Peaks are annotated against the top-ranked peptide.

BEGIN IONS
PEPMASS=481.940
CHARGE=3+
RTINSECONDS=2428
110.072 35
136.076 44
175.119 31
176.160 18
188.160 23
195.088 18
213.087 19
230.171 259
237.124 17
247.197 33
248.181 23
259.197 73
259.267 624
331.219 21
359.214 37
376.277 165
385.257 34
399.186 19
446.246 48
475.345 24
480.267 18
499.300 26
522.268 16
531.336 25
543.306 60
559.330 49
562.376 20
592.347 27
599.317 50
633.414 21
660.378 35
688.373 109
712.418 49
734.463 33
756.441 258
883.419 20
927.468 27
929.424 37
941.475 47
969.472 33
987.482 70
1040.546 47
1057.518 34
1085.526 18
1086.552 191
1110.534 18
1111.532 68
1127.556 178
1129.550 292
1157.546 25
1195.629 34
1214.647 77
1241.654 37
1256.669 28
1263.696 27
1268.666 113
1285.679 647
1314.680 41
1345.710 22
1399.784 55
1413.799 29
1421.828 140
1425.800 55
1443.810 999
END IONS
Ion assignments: 1443.810 -> p, 230.171 -> cleaved tag, 376.277 -> y1, 543.306 -> y8²⁺, 559.330 -> b3, 446.246 -> b2, 941.475 -> a7, 359.214 -> b1, 734.463 -> y5, 969.472 -> b7, 531.336 -> a3, 475.345 -> y2, 331.219 -> a1, 633.414 -> y4, 562.376 -> y3
Hits:
- [+229.1629]-ESLETASVK[+229.1629], carrying a sodium ion in place of a proton (+21.982 Da) at an undetermined site	40%
Neutral mass: 1442.798 Da

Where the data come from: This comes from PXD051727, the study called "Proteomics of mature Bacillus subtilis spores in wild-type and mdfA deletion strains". The sample under study is from Bacillus subtilis PY79. Experimental condition: strain: PY79; material: mature spores; extract: high pH reversed-phase peptide fraction; fraction: 2. The sample was digested using trypsin. Measured on Orbitrap Fusion.